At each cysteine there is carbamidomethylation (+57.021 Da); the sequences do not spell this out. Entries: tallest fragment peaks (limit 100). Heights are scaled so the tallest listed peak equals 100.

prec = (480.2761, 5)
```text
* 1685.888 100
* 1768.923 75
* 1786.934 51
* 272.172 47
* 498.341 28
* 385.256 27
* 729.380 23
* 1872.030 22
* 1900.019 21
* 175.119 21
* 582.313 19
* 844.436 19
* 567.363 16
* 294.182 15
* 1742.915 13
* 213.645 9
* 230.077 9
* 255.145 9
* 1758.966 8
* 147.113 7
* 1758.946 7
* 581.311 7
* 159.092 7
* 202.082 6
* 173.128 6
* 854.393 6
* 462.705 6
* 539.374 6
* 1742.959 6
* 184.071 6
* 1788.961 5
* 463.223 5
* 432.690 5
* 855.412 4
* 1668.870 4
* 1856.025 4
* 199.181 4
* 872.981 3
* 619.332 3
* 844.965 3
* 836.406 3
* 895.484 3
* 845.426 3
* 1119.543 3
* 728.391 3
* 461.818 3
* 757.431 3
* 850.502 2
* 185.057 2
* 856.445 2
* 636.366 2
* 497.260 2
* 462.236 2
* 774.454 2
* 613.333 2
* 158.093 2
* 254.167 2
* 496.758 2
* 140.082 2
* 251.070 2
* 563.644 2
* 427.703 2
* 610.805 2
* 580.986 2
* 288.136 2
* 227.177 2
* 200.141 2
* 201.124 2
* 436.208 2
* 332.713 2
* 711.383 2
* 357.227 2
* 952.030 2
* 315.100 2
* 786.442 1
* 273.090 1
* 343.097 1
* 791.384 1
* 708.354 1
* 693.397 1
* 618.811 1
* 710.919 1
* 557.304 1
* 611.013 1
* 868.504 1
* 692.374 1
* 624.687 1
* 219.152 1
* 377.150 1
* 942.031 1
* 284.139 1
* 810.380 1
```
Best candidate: LRSPLPWQHRLEGDTLIIPR
Probability correct: 99%
Formula: C109H177N33O28
Theoretical neutral mass: 2396.3441 Da
Explained intensity: 62%
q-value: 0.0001
From protein: Basement membrane-specific heparan sulfate proteoglycan core protein (HSPG2, P98160)
Organism: Homo sapiens
Order not fixed by the main ion series: L1-S3, P4-L5, Q8-R10, L11-E12, G13-D14
Peak assignments:
ion	m/z
y1+ +R	175.12
y2+ +P	272.17
y3+ +I	385.26
y4+ +I	498.34
y15+++	611.01
b3+ +LRS	357.23
b5+ +PL	567.36
b6++ +P	332.71
b7+ +W	850.50
b10++ +QHR	636.37
b12++ +LE	757.43
b14+ +GD	1685.89
b15+ +T	1786.93
b16+ +L	1900.02
y1-NH3+	158.09
y2-NH3+	255.15
b14-NH3+	1668.87
b15-H2O+	1768.92
a15+	1758.95
a16+	1872.03
LI-CO internal	199.18
LI internal	227.18
PW internal	284.14
Imm-W	159.09

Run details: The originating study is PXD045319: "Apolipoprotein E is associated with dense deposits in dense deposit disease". Species sampled: Homo sapiens. Experimental condition: material: laser-microdissected glomeruli (FFPE kidney biopsy); clinical group: C3 glomerulonephritis. Proteins were subjected to digestion with trypsin.